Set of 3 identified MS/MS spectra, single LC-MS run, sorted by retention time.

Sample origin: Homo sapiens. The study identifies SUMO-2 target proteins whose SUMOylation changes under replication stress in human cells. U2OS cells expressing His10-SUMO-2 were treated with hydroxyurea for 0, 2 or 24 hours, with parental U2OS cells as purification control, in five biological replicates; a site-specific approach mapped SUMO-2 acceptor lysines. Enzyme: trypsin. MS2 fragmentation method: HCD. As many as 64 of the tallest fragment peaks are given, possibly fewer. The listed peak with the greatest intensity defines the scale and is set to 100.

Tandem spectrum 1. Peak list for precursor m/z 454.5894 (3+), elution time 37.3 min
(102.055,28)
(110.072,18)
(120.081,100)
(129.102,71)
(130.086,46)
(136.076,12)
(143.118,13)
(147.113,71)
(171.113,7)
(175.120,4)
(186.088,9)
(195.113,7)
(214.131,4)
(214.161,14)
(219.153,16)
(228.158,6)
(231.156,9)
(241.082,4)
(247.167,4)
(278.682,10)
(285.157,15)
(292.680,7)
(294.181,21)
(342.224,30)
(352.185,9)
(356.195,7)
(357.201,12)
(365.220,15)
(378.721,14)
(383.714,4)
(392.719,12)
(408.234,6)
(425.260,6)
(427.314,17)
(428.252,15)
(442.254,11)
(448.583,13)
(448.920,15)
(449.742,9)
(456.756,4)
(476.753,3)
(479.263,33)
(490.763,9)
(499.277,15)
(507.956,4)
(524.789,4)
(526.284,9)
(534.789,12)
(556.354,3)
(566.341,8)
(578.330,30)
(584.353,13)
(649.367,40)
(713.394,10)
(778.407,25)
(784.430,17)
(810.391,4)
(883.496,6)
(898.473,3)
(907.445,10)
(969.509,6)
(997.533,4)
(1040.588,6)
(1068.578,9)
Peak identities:
  147.11 y1 +K
  294.18 y2 +F
  365.22 y3 +A
  479.26 y4 +N
  578.33 y5 +V
  649.37 y6 +A
  778.41 y7 +E
  907.45 y8 +E
  214.13 b2 +RG
  342.22 b3 +K
  228.16 b4++ +I
  584.35 b5 +E
  292.68 b5++
  713.39 b6 +E
  357.20 b6++
  784.43 b7 +A
  392.72 b7++
  883.50 b8 +V
  442.25 b8++
  997.53 b9 +N
  499.28 b9++
  1068.58 b10 +A
  534.79 b10++
  129.10 y1-H2O
  130.09 y1-NH3
  219.15 b4-H2O++
  566.34 b5-H2O
  383.71 b7-H2O++
  490.76 b9-NH3++
  526.28 b10-NH3++
  556.35 a5
  1040.59 a10
  448.58 precursor-H2O+++
  448.92 precursor-NH3+++
  143.12 internal-AV-CO
  171.11 internal-AV
  186.09 internal-NA
  285.16 internal-AVN
  356.20 internal-AVNA
  428.25 internal-GKIE
  102.06 Imm-E
  120.08 Imm-F
Match: RGKIEEAVNAFK (firm, 99%)
Explained intensity: 82%
Protein: Aspartyl/asparaginyl beta-hydroxylase (ASPH, Q12797)
Protein positions: 354-365
Taxon: Homo sapiens

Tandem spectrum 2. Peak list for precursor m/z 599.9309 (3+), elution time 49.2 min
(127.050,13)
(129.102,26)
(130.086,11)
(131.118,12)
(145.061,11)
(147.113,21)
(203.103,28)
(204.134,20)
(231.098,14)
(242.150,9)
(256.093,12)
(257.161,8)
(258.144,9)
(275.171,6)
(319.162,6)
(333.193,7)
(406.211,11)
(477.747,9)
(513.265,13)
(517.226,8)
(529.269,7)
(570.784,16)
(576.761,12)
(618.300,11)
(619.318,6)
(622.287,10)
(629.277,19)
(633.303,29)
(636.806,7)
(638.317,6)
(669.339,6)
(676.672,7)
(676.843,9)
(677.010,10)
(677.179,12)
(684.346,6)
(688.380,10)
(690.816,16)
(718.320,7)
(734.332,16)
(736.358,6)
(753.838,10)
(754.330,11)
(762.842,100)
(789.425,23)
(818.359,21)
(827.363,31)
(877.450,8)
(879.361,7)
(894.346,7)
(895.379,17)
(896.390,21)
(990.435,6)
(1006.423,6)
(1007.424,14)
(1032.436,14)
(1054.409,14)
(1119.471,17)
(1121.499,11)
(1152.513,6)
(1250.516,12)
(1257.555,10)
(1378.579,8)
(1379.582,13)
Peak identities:
  147.11 y1 +K
  275.17 y2 +Q
  406.21 y3 +M
  622.29 y5 +SE
  877.45 y7 +RV
  1152.51 y9 +C[+57.0215]D
  576.76 y9++
  633.30 y10++ +L
  690.82 y11++ +D
  734.33 y12++ +S
  762.84 y13++ +G
  827.36 y14++ +E
  145.06 b1 +[+43.0058]-T
  129.10 y1-H2O
  130.09 y1-NH3
  257.16 y2-H2O
  258.14 y2-NH3
  753.84 y13-H2O++
  754.33 y13-NH3++
  818.36 y14-H2O++
  256.09 b2-H2O
Match: [+43.0058]-TEGSDLC[+57.0215]DRVSEMQK (firm, 99%)
Explained intensity: 44%
Protein: Dolichyl-diphosphooligosaccharide--protein glycosyltransferase subunit 1 (RPN1, P04843)
Protein positions: 539-553
Taxon: Homo sapiens

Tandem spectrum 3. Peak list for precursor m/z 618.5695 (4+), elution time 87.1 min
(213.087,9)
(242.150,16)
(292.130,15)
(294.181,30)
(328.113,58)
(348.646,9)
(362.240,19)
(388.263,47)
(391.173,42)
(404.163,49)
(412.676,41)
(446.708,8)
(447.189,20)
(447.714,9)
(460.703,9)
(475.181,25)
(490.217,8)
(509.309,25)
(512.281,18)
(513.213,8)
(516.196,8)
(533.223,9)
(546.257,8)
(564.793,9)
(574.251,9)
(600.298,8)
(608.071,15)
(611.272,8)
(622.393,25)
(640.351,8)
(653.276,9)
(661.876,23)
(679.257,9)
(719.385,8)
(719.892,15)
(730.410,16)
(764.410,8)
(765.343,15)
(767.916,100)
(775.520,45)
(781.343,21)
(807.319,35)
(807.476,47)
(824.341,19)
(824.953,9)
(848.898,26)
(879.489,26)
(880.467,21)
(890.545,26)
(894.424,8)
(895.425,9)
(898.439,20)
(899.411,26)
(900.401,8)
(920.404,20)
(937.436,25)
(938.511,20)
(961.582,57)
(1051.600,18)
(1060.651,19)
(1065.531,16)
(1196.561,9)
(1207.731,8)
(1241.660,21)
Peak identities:
  294.18 y2 +FK
  775.52 y6
  388.26 y6++
  890.55 y7 +D
  961.58 y8 +A
  1060.65 y9 +V
  1207.73 y10 +F
  661.88 y11++ +D
  719.39 y12++ +D
  767.92 y13++ +P
  512.28 y13+++
  533.22 b4
  348.65 b5++ +Y
  824.34 b6 +Q
  412.68 b6++
  937.44 b7 +I
  879.49 y15-H2O++
  516.20 b4-NH3
  679.26 b5-NH3
  807.32 b6-NH3
  404.16 b6-NH3++
  920.40 b7-NH3
  460.70 b7-NH3++
  213.09 internal-PD
  242.15 internal-QI
  292.13 internal-YQ
  328.11 internal-PDD
  475.18 internal-PDDF
  574.25 internal-PDDFV
Match: [+43.0058]-HSQHYQIPDDFVADVRLIFK (firm, 99%)
Explained intensity: 58%
Protein: E3 ubiquitin-protein ligase TRIM33 (TRIM33, Q9UPN9)
Protein positions: 1014-1033
Taxon: Homo sapiens